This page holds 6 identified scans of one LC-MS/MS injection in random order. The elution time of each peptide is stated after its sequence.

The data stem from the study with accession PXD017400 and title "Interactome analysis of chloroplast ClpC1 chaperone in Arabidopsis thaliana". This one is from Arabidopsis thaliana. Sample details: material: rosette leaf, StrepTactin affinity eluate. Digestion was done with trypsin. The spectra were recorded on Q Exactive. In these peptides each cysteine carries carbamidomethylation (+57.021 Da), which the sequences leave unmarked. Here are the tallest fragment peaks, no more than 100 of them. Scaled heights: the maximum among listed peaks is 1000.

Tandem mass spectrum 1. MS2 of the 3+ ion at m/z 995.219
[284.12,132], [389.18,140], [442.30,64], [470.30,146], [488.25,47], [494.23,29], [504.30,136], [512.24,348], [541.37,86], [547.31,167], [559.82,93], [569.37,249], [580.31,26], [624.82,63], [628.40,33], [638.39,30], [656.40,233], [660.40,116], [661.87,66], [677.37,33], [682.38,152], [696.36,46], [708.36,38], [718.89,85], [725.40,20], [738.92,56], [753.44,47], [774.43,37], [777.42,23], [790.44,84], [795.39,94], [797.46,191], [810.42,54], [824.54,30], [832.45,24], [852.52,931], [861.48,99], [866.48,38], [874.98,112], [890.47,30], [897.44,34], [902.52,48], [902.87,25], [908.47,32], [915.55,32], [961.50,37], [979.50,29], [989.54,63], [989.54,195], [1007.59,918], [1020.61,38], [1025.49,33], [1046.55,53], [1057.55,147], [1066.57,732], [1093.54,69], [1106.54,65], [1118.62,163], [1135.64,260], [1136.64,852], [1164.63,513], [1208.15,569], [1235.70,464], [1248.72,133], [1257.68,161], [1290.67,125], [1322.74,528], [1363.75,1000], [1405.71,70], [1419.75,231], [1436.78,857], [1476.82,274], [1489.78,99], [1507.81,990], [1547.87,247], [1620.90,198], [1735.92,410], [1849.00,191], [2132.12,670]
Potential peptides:
  KLEVVSPVPADIDIANSVEPLHISEIAK	99%
Fragment annotation:
| m/z | ion |
|---|---|
| 470.30 | b(4) |
| 504.30 | y(9) 2+ |
| 512.24 | int PADID |
| 541.37 | a(5) |
| 547.31 | y(5) |
| 559.82 | b(11)-NH3 2+ |
| 569.37 | b(5) |
| 628.40 | a(6) |
| 638.39 | b(6)-H2O |
| 656.40 | b(6) |
| 660.40 | y(6) |
| 661.87 | y(12) 2+ |
| 682.38 | b(13) 2+ |
| 718.89 | y(13) 2+ |
| 738.92 | b(14) 2+ |
| 753.44 | b(7) |
| 774.43 | b(15) 2+ |
| 797.46 | y(7) |
| 852.52 | b(8) |
| 866.48 | b(17)-NH3 2+ |
| 874.98 | b(17) 2+ |
| 989.54 | prec-NH3 3+ |
| 1007.59 | y(9) |
| 1020.61 | b(10) |
| 1057.55 | y(20)-H2O 2+ |
| 1066.57 | y(20) 2+ |
| 1118.62 | b(11)-NH3 |
| 1135.64 | b(11) |
| 1136.64 | y(10) |
| 1164.63 | y(22) 2+ |
| 1208.15 | y(23) 2+ |
| 1235.70 | y(11) |
| 1248.72 | b(12) |
| 1257.68 | y(24) 2+ |
| 1322.74 | y(12) |
| 1363.75 | b(13) |
| 1419.75 | y(13)-NH3 |
| 1436.78 | y(13) |
| 1476.82 | b(14) |
| 1489.78 | y(14)-H2O |
| 1507.81 | y(14) |
| 1547.87 | b(15) |
| 1620.90 | y(15) |
| 1735.92 | y(16) |
| 1849.00 | y(17) |
| 2132.12 | y(20) |
tR = 38.3 min

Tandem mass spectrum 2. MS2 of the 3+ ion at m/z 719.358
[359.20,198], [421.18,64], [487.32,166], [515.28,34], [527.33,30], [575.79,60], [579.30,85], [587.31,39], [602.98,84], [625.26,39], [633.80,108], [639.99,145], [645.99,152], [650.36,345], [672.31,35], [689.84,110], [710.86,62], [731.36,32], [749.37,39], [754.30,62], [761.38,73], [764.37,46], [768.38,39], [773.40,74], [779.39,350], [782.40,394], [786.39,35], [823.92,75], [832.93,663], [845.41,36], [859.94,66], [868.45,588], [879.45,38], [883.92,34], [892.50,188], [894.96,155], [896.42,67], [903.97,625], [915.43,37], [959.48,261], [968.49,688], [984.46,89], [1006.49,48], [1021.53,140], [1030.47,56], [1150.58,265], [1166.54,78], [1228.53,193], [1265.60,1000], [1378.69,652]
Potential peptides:
  GYEAATGKIDEELEYKSPR	99%
Fragment annotation:
| m/z | ion |
|---|---|
| 359.20 | y(3) |
| 421.18 | b(4) |
| 575.79 | y(9) 2+ |
| 602.98 | y(16) 3+ |
| 645.99 | y(17) 3+ |
| 650.36 | y(5) |
| 689.84 | y(11) 2+ |
| 761.38 | y(6)-H2O |
| 773.40 | y(13)-H2O 2+ |
| 779.39 | y(6) |
| 782.40 | y(13) 2+ |
| 823.92 | y(14)-H2O 2+ |
| 832.93 | y(14) 2+ |
| 859.94 | y(15)-NH3 2+ |
| 868.45 | y(15) 2+ |
| 892.50 | y(7) |
| 894.96 | y(16)-H2O 2+ |
| 903.97 | y(16) 2+ |
| 959.48 | y(17)-H2O 2+ |
| 968.49 | y(17) 2+ |
| 1006.49 | b(10) |
| 1021.53 | y(8) |
| 1150.58 | y(9) |
| 1265.60 | y(10) |
| 1378.69 | y(11) |
tR = 25.7 min

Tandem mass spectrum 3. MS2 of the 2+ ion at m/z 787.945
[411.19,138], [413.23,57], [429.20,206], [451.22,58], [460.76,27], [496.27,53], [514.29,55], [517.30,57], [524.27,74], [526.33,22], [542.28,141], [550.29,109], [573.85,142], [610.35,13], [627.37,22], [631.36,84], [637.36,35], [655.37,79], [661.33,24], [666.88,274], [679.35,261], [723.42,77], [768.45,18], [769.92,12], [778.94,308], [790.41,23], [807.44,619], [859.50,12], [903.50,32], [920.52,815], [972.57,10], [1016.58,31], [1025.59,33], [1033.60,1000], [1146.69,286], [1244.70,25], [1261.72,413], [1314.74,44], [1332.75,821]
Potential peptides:
  EIADILLKEVFER	99%
Fragment annotation:
| m/z | ion |
|---|---|
| 411.19 | b(4)-H2O |
| 429.20 | b(4) |
| 451.22 | y(3) |
| 460.76 | y(7) 2+ |
| 514.29 | a(5) |
| 517.30 | y(8) 2+ |
| 524.27 | b(5)-H2O |
| 542.28 | b(5) |
| 550.29 | y(4) |
| 573.85 | y(9) 2+ |
| 627.37 | b(11)-H2O 2+ |
| 631.36 | y(10) 2+ |
| 637.36 | b(6)-H2O |
| 655.37 | b(6) |
| 661.33 | y(5)-H2O |
| 666.88 | y(11) 2+ |
| 679.35 | y(5) |
| 723.42 | y(12) 2+ |
| 768.45 | b(7) |
| 778.94 | prec-H2O 2+ |
| 790.41 | y(6)-NH3 |
| 807.44 | y(6) |
| 903.50 | y(7)-NH3 |
| 920.52 | y(7) |
| 1016.58 | y(8)-NH3 |
| 1025.59 | b(9) |
| 1033.60 | y(8) |
| 1146.69 | y(9) |
| 1244.70 | y(10)-NH3 |
| 1261.72 | y(10) |
| 1314.74 | y(11)-H2O |
| 1332.75 | y(11) |
tR = 43.7 min

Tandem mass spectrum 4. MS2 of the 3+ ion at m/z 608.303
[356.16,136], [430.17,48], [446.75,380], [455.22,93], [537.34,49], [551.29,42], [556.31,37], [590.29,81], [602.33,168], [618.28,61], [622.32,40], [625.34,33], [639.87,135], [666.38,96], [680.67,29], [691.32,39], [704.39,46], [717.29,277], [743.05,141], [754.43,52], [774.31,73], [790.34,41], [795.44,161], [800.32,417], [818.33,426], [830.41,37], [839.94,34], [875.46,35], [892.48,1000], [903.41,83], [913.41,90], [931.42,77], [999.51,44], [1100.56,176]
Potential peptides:
  HYETGETLPEEVYKK	99%
Fragment annotation:
| m/z | ion |
|---|---|
| 430.17 | b(3) |
| 446.75 | y(7) 2+ |
| 537.34 | y(4) |
| 618.28 | int PEEVY |
| 666.38 | y(5) |
| 717.29 | b(6) |
| 790.34 | a(7) |
| 795.44 | y(6) |
| 800.32 | b(7)-H2O |
| 818.33 | b(7) |
| 875.46 | y(7)-NH3 |
| 892.48 | y(7) |
| 913.41 | b(8)-H2O |
| 931.42 | b(8) |
tR = 21.2 min

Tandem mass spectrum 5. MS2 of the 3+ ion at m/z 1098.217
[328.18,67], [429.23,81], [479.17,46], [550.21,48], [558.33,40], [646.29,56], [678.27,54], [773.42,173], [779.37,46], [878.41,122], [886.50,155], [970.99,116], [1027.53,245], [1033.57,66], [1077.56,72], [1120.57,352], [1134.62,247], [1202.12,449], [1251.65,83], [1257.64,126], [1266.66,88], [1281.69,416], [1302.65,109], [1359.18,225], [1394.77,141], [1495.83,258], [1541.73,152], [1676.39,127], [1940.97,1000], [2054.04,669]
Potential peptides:
  LVDTFDAQYSVISNDETLFTFLTNKDAPK	99%
Fragment annotation:
| m/z | ion |
|---|---|
| 328.18 | b(3) |
| 429.23 | b(4) |
| 558.33 | y(5) |
| 773.42 | y(7) |
| 886.50 | y(8) |
| 970.99 | y(17) 2+ |
| 1027.53 | y(18) 2+ |
| 1033.57 | y(9) |
| 1120.57 | y(20) 2+ |
| 1134.62 | y(10) |
| 1202.12 | y(21) 2+ |
| 1257.64 | y(22)-NH3 2+ |
| 1281.69 | y(11) |
| 1359.18 | y(24) 2+ |
| 1394.77 | y(12) |
| 1495.83 | y(13) |
| 1940.97 | y(17) |
| 2054.04 | y(18) |
tR = 47.0 min

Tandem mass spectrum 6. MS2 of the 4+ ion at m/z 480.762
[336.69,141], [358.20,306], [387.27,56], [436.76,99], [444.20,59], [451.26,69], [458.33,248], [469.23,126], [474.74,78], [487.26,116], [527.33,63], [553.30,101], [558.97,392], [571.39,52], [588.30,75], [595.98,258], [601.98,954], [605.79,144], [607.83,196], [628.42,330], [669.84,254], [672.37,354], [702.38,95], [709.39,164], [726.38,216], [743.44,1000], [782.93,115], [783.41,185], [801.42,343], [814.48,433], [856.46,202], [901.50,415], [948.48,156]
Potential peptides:
  VQQLLKDFFEGKEPNK	99%
Fragment annotation:
| m/z | ion |
|---|---|
| 336.69 | y(6) 2+ |
| 451.26 | b(4)-H2O |
| 469.23 | y(4)-H2O |
| 474.74 | y(8) 2+ |
| 487.26 | y(4) |
| 605.79 | y(10) 2+ |
| 669.84 | y(11) 2+ |
| 672.37 | y(6) |
| 726.38 | y(12) 2+ |
| 782.93 | y(13) 2+ |
| 783.41 | y(7)-H2O |
| 801.42 | y(7) |
| 948.48 | y(8) |
tR = 30.7 min